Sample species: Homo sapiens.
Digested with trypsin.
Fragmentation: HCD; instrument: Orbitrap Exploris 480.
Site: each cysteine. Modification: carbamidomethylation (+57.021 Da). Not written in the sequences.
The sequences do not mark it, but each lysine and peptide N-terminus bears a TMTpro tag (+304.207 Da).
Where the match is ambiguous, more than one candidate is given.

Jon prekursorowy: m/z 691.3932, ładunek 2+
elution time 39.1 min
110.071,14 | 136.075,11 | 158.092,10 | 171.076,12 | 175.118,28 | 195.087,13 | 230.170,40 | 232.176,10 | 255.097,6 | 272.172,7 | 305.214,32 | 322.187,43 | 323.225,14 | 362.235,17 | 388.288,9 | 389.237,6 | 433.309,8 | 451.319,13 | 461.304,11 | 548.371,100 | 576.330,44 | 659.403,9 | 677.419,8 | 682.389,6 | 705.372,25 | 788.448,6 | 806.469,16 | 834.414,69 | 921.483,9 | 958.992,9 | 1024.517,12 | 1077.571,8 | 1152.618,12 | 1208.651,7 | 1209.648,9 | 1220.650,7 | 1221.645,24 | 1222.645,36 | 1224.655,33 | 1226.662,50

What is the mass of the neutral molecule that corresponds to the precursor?
1380.772 Da, found by subtracting 1.00728 from the m/z and multiplying the difference by 2.

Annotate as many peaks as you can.
451.319 y1 +K; 548.371 y2 +P; 677.419 y3 +E; 921.483 y5 +DQ[+0.9840]; 362.235 b1 +G; 461.304 b2 +V; 576.330 b3 +D; 705.372 b4 +Q[+0.9840]; 834.414 b5 +E; 659.403 y3-18; 788.448 y4-18; 433.309 a2; 682.389 precursor-18^2+; 305.214 whole tag

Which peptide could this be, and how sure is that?
1) GVDQ[+0.9840]EPK (confidence 0.99)